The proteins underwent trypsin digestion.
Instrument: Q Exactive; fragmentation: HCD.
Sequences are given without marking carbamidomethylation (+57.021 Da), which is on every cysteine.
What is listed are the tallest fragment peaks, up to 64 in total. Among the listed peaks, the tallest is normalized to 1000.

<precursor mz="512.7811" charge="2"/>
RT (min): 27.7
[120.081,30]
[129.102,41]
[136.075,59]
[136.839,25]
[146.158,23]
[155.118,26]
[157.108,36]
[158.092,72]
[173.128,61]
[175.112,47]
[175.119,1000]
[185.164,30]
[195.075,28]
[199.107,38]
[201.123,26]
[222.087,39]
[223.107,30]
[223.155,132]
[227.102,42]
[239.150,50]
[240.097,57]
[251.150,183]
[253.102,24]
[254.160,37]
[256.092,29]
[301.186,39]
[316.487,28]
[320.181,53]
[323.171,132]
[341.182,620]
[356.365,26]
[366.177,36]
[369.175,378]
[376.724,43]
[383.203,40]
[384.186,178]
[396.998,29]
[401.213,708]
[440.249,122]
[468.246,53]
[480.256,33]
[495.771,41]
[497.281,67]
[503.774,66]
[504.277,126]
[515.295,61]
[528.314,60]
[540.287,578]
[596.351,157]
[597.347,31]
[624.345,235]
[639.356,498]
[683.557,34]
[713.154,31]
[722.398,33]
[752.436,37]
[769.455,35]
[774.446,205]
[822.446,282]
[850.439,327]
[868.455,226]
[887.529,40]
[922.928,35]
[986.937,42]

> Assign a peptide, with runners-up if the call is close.
(pyro)-QGSLVRPER
Confidence in the match: 99%
Competing matches: -

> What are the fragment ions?
- 157.11: y1-H2O+
- 158.09: y1-NH3+
- 173.13: int. SL-CO
- 175.12: y1+
- 199.11: int. PE-CO
- 201.12: int. SL
- 227.10: int. PE
- 254.16: int. RP
- 256.09: b3+
- 320.18: y5-NH3++
- 341.18: a4+
- 369.18: b4+
- 376.72: y6-NH3++
- 383.20: y3-H2O+
- 384.19: y3-NH3+
- 401.21: y3+
- 440.25: a5+
- 468.25: b5+
- 503.77: precursor-H2O++
- 540.29: y4-NH3+
- 596.35: a6+
- 624.35: b6+
- 639.36: y5-NH3+
- 752.44: y6-NH3+
- 822.45: a8+
- 850.44: b8+

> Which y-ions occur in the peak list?
y1 and y3.

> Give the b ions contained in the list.
b3, b4, b5, b6 and b8.

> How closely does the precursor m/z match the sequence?
We calculate m/z 512.7803, so the error is +1.5 ppm.

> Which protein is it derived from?
Chitin synthase 3 (CHS3, P29465), residues 38 to 46.